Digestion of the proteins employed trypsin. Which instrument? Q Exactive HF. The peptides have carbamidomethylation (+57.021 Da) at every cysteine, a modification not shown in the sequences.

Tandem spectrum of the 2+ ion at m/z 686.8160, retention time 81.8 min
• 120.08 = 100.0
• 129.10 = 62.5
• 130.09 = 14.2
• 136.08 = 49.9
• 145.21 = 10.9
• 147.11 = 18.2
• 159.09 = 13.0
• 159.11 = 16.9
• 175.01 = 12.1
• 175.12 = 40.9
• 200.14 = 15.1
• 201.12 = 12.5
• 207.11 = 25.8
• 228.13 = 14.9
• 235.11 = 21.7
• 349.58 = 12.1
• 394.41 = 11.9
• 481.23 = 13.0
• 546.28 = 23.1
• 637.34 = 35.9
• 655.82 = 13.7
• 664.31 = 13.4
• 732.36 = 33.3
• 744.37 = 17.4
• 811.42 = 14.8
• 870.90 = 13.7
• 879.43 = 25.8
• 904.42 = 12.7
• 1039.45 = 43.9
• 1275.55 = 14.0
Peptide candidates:
* FSVCFWHSFR | 99%
Formula: C66H85N17O14S | Share of listed intensity explained: 45% | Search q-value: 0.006 | Order not fixed by the main ion series: F1-S2, H7-F9
Marked peaks:
• 120.08 = 100.0 <imm(F)>
• 129.10 = 62.5 <n/a>
• 130.09 = 14.2 <n/a>
• 136.08 = 49.9 <n/a>
• 145.21 = 10.9 <n/a>
• 147.11 = 18.2 <n/a>
• 159.09 = 13.0 <imm(W)>
• 159.11 = 16.9 <n/a>
• 175.01 = 12.1 <n/a>
• 175.12 = 40.9 <y1>
• 200.14 = 15.1 <n/a>
• 201.12 = 12.5 <n/a>
• 207.11 = 25.8 <a2>
• 228.13 = 14.9 <n/a>
• 235.11 = 21.7 <b2>
• 349.58 = 12.1 <n/a>
• 394.41 = 11.9 <n/a>
• 481.23 = 13.0 <n/a>
• 546.28 = 23.1 <y4>
• 637.34 = 35.9 <n/a>
• 655.82 = 13.7 <n/a>
• 664.31 = 13.4 <n/a>
• 732.36 = 33.3 <y5>
• 744.37 = 17.4 <n/a>
• 811.42 = 14.8 <n/a>
• 870.90 = 13.7 <n/a>
• 879.43 = 25.8 <y6>
• 904.42 = 12.7 <n/a>
• 1039.45 = 43.9 <y7>
• 1275.55 = 14.0 <n/a>